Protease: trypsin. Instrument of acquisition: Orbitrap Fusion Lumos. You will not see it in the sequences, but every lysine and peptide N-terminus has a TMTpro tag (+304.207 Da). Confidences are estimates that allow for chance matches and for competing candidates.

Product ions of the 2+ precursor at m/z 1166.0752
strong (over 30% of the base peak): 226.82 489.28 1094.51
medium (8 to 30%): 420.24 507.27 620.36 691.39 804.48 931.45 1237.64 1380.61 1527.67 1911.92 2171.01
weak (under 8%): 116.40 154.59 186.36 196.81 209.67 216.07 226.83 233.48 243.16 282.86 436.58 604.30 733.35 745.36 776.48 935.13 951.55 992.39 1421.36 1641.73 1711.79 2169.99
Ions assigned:
ion	m/z
y5	489.28
y6	604.30
y7	733.35
y9	931.45
y10	1094.51
y13	1380.61
y14	1527.67
y16	1711.79
y18	1911.92
b1	420.24
b2	507.27
b3	620.36
b4	691.39
b5	804.48
b6	951.55
b9	1237.64
Suggested sequence: DSLAIFGNDYPTEDGTGVR, probability 0.99
Modified residues: only the fixed ones | Formula: C95[13C]7H156N24[15N]2O36 | Mass error: +0.3 ppm | Bonds covered: 11 of 18 | Residues whose order the peaks leave open: G7-D9, P11-T12, G15-R19